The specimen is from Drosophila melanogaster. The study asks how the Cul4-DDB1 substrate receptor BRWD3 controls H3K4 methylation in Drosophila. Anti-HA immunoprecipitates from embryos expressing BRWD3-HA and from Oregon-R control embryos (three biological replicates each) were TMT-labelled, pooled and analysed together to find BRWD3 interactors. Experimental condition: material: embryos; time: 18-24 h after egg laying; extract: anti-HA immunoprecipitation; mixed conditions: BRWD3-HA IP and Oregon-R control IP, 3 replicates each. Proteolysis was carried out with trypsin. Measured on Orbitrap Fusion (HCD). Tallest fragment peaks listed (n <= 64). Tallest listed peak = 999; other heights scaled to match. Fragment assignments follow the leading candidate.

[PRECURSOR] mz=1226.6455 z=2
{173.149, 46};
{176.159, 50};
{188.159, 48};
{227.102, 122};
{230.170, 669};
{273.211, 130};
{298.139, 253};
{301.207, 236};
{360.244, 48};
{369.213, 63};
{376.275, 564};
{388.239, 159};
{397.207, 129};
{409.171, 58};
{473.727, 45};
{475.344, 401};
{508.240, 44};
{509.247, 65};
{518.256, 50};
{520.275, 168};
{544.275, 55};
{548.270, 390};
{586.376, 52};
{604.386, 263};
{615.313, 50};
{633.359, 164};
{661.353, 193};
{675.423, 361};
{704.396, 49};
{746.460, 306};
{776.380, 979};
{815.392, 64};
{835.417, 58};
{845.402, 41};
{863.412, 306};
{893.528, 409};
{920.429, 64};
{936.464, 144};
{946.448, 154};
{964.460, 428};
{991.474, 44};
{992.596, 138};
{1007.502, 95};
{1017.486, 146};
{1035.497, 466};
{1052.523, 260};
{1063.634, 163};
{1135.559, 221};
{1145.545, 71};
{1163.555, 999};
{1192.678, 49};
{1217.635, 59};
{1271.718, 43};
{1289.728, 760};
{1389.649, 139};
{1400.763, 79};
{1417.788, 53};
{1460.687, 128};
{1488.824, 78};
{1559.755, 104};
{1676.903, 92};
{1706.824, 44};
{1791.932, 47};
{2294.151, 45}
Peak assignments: y1 +K[TMT6plex] at 376.28; y2 +V at 475.34; y3 +E at 604.39; y4 +A at 675.42; y5 +A at 746.46; y6 +F at 893.53; y7 +V at 992.60; y8 +A at 1063.63; y9 +E at 1192.68; y10 +P at 1289.73; y11 +Q at 1417.79; y12 +A at 1488.82; y14 +ST at 1676.90; y15 +D at 1791.93; b1 +[TMT6plex]-A at 301.21; b2 +S at 388.24; b3 +C[Carbamidomethyl] at 548.27; b4 +I at 661.35; b5 +D at 776.38; b6 +S at 863.41; b7 +T at 964.46; b8 +A at 1035.50; b9 +Q at 1163.56; b11 +PE at 1389.65; b12 +A at 1460.69; b13 +V at 1559.76; b14 +F at 1706.82; y3-H2O at 586.38; y10-H2O at 1271.72; y11-NH3 at 1400.76; b6-H2O at 845.40; b7-H2O at 946.45; b8-H2O at 1017.49; b9-H2O at 1145.55; a1 at 273.21; a2 at 360.24; a3 at 520.28; a4 at 633.36; a6 at 835.42; a7 at 936.46; a8 at 1007.50; a9 at 1135.56; precursor-H2O++ at 1217.64; internal PE at 227.10; internal PEA at 298.14; internal PEAV at 397.21; internal PEAVF at 544.28; internal PEAVFA at 615.31; cleaved tag at 230.17
Ranked matches:
1. [TMT6plex]-ASC[Carbamidomethyl]IDSTAQPEAVFAAEVK[TMT6plex], very strong, 99%
Calculated monoisotopic mass: 2451.2721 Da
Intensity explained: 92%
Bond coverage: 18 of 18
Protein's organism: Drosophila melanogaster
Precursor neutral mass: 2451.276 Da
Residues whose order the peaks leave open: none